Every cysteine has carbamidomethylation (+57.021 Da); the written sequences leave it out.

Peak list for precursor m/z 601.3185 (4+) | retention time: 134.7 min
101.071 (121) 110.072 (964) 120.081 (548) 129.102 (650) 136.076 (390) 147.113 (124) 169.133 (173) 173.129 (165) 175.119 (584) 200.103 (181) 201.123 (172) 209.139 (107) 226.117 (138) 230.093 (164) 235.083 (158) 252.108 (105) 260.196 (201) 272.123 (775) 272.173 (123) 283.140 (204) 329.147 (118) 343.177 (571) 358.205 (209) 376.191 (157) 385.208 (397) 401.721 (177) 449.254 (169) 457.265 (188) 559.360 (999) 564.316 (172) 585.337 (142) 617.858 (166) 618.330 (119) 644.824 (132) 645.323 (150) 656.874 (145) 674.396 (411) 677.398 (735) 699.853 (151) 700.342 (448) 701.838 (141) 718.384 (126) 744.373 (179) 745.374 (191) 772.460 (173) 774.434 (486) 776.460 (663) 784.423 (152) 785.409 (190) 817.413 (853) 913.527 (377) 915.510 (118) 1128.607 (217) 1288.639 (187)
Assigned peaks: {"y1 +R": 175.12, "y4 +EFL": 564.32, "y5 +L": 677.40, "y6 +V": 776.46, "y7 +H": 913.53, "y7^2": 457.27, "y10 +SGA": 1128.61, "y11 +C": 1288.64, "y11^2": 644.82, "y13^2 +AQ": 744.37, "b2 +NH": 252.11, "b6^2": 358.21, "b7^2 +S": 401.72, "b8 +L": 915.51, "b14^2": 745.37, "y12-H2O^2": 699.85, "y12-NH3^2": 700.34, "b2-NH3": 235.08, "b7-H2O": 784.42, "b7-NH3": 785.41, "b8-H2O^2": 449.25, "internal LS-CO": 173.13, "internal AQ": 200.10, "internal LS": 201.12, "imm Q": 101.07, "imm H": 110.07, "imm F": 120.08, "y11^2 M+1": 645.32}
Best candidate: NHRPPLSLAQCSGAHVLEFLR
Probability: 0.99
Close rivals: none in contention
PTMs: only the fixed ones | Chemical formula: C105H168N34O29S | Error: +0.5 ppm | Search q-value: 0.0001 | Measured neutral mass: 2401.245 Da | Order not fixed by the main ion series: N1-H2, R3-L6, A9-Q10, S12-A14, E18-L20

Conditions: The proteins were cleaved with trypsin. These spectra were measured on Q Exactive.